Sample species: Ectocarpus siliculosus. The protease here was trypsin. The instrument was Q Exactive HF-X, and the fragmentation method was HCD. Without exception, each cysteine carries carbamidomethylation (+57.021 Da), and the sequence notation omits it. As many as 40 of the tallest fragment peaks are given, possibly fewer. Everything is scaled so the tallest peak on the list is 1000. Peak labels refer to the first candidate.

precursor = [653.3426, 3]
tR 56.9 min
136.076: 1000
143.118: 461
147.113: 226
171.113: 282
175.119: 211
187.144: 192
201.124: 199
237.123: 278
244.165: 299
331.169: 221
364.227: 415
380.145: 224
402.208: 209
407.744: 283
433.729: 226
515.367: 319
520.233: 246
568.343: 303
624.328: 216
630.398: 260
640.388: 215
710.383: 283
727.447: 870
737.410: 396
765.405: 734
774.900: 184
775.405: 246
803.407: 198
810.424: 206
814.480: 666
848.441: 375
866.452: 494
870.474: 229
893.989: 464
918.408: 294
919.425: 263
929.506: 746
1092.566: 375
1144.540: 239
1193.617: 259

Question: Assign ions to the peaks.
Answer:
mz,ion
136.076,imm. Y
147.113,y1
364.227,y6^2+
380.145,int TYD
407.744,y7^2+
433.729,b8^2+
515.367,y4
624.328,y16^3+
630.398,y5
727.447,y6
737.410,a7
765.405,b7
814.480,y7
848.441,b8-18
866.452,b8
929.506,y8
1092.566,y9
1144.540,b10
1193.617,y10

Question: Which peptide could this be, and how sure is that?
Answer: SRGFGFITYDSPDIVRK
Confidence in the match: near certain, 99%